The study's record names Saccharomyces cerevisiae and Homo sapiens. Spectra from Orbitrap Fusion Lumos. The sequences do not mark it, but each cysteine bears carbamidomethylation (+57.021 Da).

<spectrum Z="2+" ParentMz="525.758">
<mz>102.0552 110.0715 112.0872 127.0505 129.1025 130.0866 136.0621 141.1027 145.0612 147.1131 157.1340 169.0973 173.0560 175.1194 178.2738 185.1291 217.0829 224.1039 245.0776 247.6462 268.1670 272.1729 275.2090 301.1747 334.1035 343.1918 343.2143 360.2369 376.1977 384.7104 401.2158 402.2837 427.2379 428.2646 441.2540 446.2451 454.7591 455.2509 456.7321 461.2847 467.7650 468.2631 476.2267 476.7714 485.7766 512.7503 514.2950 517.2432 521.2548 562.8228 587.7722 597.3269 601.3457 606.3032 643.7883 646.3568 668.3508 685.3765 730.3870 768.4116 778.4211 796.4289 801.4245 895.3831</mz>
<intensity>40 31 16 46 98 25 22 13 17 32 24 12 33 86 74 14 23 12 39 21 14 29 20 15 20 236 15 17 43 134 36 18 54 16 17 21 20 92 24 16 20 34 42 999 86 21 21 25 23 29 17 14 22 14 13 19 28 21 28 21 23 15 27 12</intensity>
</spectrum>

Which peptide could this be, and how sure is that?
LARAES(+79.97)APR
Confidence in the match: firm
Next best: none in contention

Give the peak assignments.
175.1194 y(1) | 272.1729 y(2) | 343.2143 y(3) | 185.1291 b(2) | 768.4116 y(7)-98 | 384.7104 y(7)-98^2+ | 778.4211 b(8)-98 | 157.1340 a(2) | 476.7714 prec-98^2+ | 517.2432 prec-17^2+ | 141.1027 int. AP-28 | 169.0973 int. AP | 102.0552 imm E | 112.0872 imm R-17

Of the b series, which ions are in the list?
b2.

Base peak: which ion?
The signal at m/z 476.7714 corresponds to prec-98^2+, namely the whole peptide after loss of phosphoric acid.

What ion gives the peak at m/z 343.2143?
At m/z 343.2143 the ion is y(3), which denotes the last 3 residues (APR), charge 1+.